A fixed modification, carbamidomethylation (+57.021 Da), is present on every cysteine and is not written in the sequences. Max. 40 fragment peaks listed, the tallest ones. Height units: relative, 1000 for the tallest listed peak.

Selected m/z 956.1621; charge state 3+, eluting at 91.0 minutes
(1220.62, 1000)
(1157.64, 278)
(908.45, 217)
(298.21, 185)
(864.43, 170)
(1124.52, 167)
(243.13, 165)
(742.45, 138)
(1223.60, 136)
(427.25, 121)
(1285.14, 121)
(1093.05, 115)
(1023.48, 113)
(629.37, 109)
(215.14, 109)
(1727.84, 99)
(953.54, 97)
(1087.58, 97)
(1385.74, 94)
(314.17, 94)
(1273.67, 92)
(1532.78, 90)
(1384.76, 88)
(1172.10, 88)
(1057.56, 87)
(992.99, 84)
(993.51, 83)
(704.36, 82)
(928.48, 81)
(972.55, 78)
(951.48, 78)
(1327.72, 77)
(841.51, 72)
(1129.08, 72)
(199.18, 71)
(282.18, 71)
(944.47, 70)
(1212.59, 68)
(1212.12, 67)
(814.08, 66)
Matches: {"IALEPSASIEIVGDIIVTDGFGSQSGIR with a sodium ion in place of a proton (+21.982 Da); the site is not settled": "40%"}
Measured neutral mass: 2865.464 Da
Peak assignments:
int(LE-CO) 215.14
int(LE) 243.13
b3 298.21
int(ALE) 314.17
b4 427.25
y7 704.36
y9 908.45
y18(2+) 928.48
y19(2+) 992.99
b10-H2O 993.51
y10 1023.48
y21(2+) 1093.05
y11 1124.52
y23(2+) 1172.10
y24-NH3(2+) 1212.12
y24(2+) 1220.62
y12 1223.60
y25(2+) 1285.14

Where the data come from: Sample from Nasonia vitripennis. Protease used: trypsin. Instrument of acquisition: Q Exactive HF.